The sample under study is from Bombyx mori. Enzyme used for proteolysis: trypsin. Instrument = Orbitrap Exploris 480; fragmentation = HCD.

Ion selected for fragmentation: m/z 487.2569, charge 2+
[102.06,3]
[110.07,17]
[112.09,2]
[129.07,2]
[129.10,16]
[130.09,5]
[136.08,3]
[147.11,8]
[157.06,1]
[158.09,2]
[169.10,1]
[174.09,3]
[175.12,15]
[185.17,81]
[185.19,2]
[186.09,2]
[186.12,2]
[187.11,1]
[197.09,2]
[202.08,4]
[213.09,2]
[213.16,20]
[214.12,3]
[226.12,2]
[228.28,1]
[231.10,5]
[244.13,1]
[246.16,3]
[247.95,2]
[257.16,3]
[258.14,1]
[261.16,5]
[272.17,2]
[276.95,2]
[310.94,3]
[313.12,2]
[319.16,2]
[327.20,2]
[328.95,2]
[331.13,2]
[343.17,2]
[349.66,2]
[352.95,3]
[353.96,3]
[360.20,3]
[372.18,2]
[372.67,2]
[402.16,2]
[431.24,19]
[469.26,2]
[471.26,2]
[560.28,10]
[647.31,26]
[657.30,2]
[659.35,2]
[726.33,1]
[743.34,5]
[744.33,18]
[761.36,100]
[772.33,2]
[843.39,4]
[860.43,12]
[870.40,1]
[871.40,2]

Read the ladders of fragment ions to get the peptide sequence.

The neutral mass is 972.499 Da for the 2+ precursor at m/z 487.2569.

In the y series, reading runs from the C-terminus and begins at water plus a proton (19.018):
y1 175.12: +156.10 = R
y2 246.16: +71.04 = A
y3 360.20: +114.04 = N
y4 431.24: +71.04 = A
y5 560.28: +129.04 = E
y6 647.31: +87.03 = S
y7 761.36: +114.05 = N
y8 860.43: +99.07 = V
MH+ exceeds the last y ion by 113.08, corresponding to L/I

In the b series, reading runs from the N-terminus and begins at a proton (1.007):
b2 213.16: +212.15 = a gap consistent with L/I + V
b3 327.20: +114.04 = N

The match is LVNSEANAR (calculated mass 972.499 Da). Telling L from I takes more than these masses.

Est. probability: 0.99
Fragment annotation:
175.12,y1+
246.16,y2+
360.20,y3+
431.24,y4+
560.28,y5+
647.31,y6+
761.36,y7+
860.43,y8+
213.16,b2+
327.20,b3+
158.09,y1-NH3+
343.17,y3-NH3+
743.34,y7-H2O+
744.33,y7-NH3+
372.18,y7-H2O++
843.39,y8-NH3+
185.17,a2+
174.09,int NS-CO
186.09,int AN
186.12,int VN-CO
202.08,int NS
214.12,int VN
313.12,int NSE-H2O
331.13,int NSE
402.16,int NSEA
102.06,imm(E)
112.09,imm(R-NH3)